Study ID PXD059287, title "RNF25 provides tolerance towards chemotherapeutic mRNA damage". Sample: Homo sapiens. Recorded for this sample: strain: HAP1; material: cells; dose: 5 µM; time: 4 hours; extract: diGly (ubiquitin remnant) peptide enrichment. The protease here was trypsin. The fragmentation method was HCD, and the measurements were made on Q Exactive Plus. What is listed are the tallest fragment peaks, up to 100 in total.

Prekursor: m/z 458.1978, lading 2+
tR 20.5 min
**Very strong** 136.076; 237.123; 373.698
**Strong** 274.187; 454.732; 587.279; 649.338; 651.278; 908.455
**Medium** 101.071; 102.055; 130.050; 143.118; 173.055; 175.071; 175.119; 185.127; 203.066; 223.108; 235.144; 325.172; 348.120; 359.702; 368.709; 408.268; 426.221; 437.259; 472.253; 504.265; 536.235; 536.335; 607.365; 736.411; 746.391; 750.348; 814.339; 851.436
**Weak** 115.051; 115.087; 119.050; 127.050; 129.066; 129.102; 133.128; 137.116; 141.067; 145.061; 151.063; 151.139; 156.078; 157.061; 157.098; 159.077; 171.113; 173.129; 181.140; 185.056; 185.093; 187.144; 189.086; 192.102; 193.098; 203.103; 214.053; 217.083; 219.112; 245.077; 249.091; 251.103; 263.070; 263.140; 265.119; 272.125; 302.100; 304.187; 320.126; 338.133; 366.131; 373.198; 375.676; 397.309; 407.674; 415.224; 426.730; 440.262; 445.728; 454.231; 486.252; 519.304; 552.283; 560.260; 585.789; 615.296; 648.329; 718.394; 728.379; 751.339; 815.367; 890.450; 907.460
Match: TYDM[Oxidation]DVR, 0.90
Formula: C37H58N10O15S
Matched intensity: 34%
Bonds covered: 4 of 6
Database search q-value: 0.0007
Protein: Gamma-tubulin complex component 6 (TUBGCP6, Q96RT7)
Residues: 223-229
Protein's organism: Homo sapiens
Precursor neutral mass: 914.381 Da
Peak annotations: y1+ +R (175.119), y2+ +V (274.187), y5+ +DM[Oxidation]D (651.278), y6+ +Y (814.339), y6++ (407.674), b2+ +TY (265.119), y4-CH4SO+ (472.253), y5-CH4SO+ (587.279), y6-CH4SO++ (375.676), a2+ (237.123), imm(Y) (136.076)